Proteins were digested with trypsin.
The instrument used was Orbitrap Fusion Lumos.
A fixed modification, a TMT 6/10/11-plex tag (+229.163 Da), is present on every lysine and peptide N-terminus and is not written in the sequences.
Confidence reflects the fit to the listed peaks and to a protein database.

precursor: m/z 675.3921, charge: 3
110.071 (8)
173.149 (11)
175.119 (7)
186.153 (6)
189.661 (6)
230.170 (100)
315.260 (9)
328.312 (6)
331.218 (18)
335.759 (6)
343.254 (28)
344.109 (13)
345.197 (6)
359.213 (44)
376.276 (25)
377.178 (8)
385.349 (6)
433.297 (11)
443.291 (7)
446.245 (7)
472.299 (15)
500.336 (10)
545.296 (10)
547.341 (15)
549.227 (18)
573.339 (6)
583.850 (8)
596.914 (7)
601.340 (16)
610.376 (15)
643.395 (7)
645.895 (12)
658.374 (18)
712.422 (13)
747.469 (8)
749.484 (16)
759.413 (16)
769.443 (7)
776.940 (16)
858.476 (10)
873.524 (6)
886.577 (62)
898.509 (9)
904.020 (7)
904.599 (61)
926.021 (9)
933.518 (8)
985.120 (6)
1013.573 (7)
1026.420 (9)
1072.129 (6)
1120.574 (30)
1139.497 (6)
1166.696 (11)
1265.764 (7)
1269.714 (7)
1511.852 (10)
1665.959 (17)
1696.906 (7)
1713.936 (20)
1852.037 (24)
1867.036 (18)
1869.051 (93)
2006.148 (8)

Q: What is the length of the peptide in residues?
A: 12 residues in total.

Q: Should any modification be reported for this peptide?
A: No, none.

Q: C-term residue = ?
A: That is lysine (K).

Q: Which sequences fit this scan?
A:
  EIEGTVFDKNGK, 99%

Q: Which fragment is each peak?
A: y(1) at 376.276 | y(2) at 433.297 | y(3) at 547.341 | y(4) at 904.599 | y(6) at 1166.696 | y(6)++ at 583.850 | y(7) at 1265.764 | y(9)++ at 712.422 | y(10)++ at 776.940 | y(11) at 1665.959 | b(1) at 359.213 | b(2) at 472.299 | b(3) at 601.340 | b(5) at 759.413 | b(6) at 858.476 | b(8) at 1120.574 | a(1) at 331.218 | tag ion at 230.170

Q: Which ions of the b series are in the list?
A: b1, b2, b3, b5, b6 and b8.

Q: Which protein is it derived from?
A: Oxysterol-binding protein (OSBPL3, A0A8C0QM67), residues 734 to 745 (not unique: other genes encoding it, 3).

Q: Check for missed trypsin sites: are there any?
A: 1, namely after K9.